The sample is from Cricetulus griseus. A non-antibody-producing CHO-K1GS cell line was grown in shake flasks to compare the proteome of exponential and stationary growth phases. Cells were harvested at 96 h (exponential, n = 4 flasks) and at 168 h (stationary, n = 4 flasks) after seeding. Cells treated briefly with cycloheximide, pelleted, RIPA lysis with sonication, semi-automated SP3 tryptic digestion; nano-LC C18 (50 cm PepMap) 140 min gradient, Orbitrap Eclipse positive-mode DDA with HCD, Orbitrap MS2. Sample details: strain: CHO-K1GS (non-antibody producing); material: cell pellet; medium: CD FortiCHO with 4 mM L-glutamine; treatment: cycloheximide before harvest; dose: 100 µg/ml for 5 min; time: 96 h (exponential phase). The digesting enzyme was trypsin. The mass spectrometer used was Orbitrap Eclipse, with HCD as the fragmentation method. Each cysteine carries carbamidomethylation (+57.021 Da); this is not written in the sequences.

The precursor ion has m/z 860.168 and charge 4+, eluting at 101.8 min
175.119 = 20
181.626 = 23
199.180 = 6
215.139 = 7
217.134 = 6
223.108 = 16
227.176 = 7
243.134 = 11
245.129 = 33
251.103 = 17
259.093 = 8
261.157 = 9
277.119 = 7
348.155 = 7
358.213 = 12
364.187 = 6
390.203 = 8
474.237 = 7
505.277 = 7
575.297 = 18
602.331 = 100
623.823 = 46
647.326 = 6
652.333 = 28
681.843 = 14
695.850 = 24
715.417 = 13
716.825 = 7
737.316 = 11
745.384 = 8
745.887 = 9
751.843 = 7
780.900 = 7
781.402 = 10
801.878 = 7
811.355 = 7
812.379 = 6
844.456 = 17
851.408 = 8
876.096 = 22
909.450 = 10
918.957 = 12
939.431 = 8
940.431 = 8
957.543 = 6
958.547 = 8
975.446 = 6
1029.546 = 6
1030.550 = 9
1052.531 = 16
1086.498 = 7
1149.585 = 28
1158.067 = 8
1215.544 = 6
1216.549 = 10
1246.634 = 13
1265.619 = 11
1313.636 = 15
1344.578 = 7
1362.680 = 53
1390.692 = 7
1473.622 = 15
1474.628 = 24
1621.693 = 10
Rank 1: SYIEGYVPSQADVAVFEAVSGPPPADLCHALR with a sodium ion in place of a proton (+21.982 Da) (unlocalised)
How sure: low
Neutral mass: 3436.643 Da
Explained peaks:
y1: 175.12
a2: 223.11
b2: 251.10
int. FEA: 348.16
b3: 364.19
y10 2+: 575.30
y11 2+: 623.82
y12 2+: 652.33
y13 2+: 695.85
y14 2+: 745.38
y14 2+ iso1: 745.89
y15 2+: 780.90
y15 2+ iso1: 781.40
b7: 812.38
y25 3+: 876.10
y17 2+: 918.96
y9: 1052.53
y10: 1149.59
y11: 1246.63
y25 2+: 1313.64
y13: 1390.69